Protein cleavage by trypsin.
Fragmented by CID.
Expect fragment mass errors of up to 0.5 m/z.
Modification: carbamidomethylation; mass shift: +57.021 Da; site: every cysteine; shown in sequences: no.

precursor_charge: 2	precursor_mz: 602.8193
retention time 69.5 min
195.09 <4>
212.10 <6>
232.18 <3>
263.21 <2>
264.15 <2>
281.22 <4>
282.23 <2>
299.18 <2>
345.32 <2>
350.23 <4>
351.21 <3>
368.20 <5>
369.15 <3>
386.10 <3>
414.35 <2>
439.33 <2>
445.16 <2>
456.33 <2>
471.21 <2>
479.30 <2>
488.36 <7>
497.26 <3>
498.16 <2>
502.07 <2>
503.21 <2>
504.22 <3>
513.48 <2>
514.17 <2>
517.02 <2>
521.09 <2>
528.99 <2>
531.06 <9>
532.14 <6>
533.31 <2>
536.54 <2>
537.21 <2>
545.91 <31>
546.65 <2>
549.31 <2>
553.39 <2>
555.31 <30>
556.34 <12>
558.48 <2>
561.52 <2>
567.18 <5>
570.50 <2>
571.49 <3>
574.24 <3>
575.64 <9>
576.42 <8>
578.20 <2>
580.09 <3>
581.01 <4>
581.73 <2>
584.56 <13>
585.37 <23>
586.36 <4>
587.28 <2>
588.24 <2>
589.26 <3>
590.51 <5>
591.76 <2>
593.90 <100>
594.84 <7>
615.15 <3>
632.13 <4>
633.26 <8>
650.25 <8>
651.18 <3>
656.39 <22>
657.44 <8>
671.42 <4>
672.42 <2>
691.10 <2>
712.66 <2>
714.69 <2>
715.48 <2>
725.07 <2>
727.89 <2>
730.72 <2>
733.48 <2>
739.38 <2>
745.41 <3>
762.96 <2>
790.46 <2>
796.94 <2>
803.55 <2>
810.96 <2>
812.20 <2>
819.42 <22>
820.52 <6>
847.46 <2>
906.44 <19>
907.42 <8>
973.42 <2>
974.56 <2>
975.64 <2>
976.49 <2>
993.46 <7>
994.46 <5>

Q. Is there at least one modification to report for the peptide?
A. Negative.

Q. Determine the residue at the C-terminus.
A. R, arginine.

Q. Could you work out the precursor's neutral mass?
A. First m/z − 1.00728, then × 2: 1203.624 Da.

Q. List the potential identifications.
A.
1. NPSSYTPLLGR	very high

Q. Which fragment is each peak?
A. [(195.09, "b2-NH3"), (212.10, "b2"), (232.18, "y2"), (368.20, "b4-H2O"), (386.10, "b4"), (531.06, "b5-H2O"), (545.91, "y10²⁺"), (549.31, "b5"), (555.31, "y5"), (556.34, "y5+i"), (593.90, "prec-H2O²⁺"), (632.13, "b6-H2O"), (633.26, "b6-NH3"), (650.25, "b6"), (651.18, "b6+i"), (656.39, "y6"), (657.44, "y6+i"), (819.42, "y7"), (820.52, "y7+i"), (906.44, "y8"), (907.42, "y8+i"), (993.46, "y9"), (994.46, "y9+i")]

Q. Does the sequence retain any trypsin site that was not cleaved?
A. None.

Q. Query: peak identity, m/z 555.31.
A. The peak at m/z 555.31 is the ion y5, which here means the last 5 residues (PLLGR), charge 1+.

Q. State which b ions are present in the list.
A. b2, b4, b5 and b6.

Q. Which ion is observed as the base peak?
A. m/z 593.90 is labelled prec-H2O²⁺, which refers to the whole peptide after loss of water.